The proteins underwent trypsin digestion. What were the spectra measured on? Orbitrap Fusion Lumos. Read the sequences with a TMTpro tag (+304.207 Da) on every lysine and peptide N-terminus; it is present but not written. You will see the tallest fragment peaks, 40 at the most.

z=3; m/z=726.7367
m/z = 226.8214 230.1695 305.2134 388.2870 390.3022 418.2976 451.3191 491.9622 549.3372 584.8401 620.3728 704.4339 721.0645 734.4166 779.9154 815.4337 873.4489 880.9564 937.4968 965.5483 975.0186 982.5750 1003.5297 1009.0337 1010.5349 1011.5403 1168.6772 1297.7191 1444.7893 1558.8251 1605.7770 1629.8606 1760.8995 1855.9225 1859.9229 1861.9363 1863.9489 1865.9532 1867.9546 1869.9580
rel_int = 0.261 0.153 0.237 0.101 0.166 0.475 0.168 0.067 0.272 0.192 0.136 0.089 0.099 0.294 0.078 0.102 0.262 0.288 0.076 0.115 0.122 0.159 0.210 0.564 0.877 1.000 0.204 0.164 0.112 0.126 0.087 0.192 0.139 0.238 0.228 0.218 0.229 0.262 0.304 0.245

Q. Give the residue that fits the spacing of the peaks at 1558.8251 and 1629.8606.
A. Gap of 71.0355 observed, consistent with residue mass 71.0371 for alanine (A).

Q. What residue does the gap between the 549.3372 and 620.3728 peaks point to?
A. That is a gap of 71.0356, so it matches alanine (A) (residue mass 71.0371).

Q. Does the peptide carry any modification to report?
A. No.

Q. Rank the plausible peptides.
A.
#1 LMANFESVNFNRK - 0.99

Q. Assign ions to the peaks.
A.
- tag ion, 305.2134
- a1, 390.3022
- b1, 418.2976
- y1, 451.3191
- b2, 549.3372
- y7^2, 584.8401
- b3, 620.3728
- y3-NH3, 704.4339
- precursor-NH3^3, 721.0645
- b4, 734.4166
- y10^2, 779.9154
- y11^2, 815.4337
- y12^2, 880.9564
- y5-NH3, 965.5483
- y5, 982.5750
- b6, 1010.5349
- b6 isotope, 1011.5403
- y7, 1168.6772
- y8, 1297.7191
- y9, 1444.7893
- y10, 1558.8251
- y11, 1629.8606
- y12, 1760.8995

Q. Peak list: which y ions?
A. y1, y5, y7, y8, y9, y10, y11 and y12.

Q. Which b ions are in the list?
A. b1, b2, b3, b4 and b6.

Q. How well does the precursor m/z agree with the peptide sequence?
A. A theoretical m/z of 726.7377 puts the error at -1.4 ppm.

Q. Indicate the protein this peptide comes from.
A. RNA polymerase sigma factor SigA (rpoD, Q6MR57), residues 248 to 260.